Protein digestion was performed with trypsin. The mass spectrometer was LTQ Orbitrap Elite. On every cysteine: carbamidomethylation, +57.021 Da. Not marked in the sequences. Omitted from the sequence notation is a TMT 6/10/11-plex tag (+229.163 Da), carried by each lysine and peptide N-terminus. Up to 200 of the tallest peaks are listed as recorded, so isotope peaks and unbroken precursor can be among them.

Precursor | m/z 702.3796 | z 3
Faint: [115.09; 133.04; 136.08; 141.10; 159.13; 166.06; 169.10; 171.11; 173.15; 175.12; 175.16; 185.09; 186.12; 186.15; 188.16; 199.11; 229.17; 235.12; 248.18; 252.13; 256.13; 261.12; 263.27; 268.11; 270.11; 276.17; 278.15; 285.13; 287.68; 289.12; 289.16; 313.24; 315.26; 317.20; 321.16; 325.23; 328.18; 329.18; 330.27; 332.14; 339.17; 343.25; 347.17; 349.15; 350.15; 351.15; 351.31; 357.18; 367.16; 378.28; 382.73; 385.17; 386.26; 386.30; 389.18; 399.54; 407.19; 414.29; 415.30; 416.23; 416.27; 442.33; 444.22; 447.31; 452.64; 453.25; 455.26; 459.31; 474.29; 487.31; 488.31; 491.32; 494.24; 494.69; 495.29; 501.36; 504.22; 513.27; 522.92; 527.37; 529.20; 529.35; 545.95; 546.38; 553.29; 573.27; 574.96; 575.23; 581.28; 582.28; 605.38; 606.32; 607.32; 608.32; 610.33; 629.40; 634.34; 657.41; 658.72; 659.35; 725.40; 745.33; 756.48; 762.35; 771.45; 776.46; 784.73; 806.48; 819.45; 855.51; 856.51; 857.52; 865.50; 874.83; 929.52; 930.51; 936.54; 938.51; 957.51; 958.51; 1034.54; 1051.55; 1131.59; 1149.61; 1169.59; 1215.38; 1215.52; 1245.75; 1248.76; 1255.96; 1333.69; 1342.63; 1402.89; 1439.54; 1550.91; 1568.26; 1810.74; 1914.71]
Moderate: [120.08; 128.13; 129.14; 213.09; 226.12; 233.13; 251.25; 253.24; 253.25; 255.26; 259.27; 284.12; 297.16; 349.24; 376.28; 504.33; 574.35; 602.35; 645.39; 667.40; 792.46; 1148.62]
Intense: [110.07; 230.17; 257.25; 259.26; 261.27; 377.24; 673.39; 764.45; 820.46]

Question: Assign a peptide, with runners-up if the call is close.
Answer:
#1 FPQAFHPDATPYQK 0.99

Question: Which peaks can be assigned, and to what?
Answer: 110.07 -> Imm-H; 120.08 -> Imm-F; 128.13 -> tag reporter; 129.14 -> tag reporter; 136.08 -> Imm-Y; 171.11 -> int. TP-CO; 185.09 -> int. PD-CO; 199.11 -> int. TP; 213.09 -> int. PD; 226.12 -> int. PQ; 230.17 -> tag ion; 233.13 -> int. PY-CO; 235.12 -> int. HP; 261.12 -> int. PY; 284.12 -> int. PDA; 285.13 -> int. FH; 297.16 -> int. PQA; 347.17 -> int. QAF; 349.24 -> a1; 350.15 -> int. HPD; 351.15 -> int. HPD M+1; 376.28 -> y1; 377.24 -> b1; 382.73 -> y4 2+; 385.17 -> int. PDAT; 389.18 -> int. PYQ; 444.22 -> int. PQAF; 474.29 -> b2; 487.31 -> y2-NH3; 488.31 -> y2-NH3 M+1; 504.33 -> y2; 574.35 -> a3; 581.28 -> int. PQAFH; 582.28 -> int. PQAFH M+1; 602.35 -> b3; 634.34 -> y9-H2O 2+; 645.39 -> a4; 667.40 -> y3; 673.39 -> b4; 764.45 -> y4; 792.46 -> a5; 820.46 -> b5; 865.50 -> y5; 929.52 -> a6; 936.54 -> y6; 957.51 -> b6; 1034.54 -> y7-NH3; 1131.59 -> y8-NH3; 1148.62 -> y8; 1149.61 -> y8 M+1; 1169.59 -> b8

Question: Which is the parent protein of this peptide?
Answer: Ras-related protein Rab-36 (MGAL_10B083014, A0A8B6FAE0), residues 21 to 34 (not unique: other genes encoding it, 1).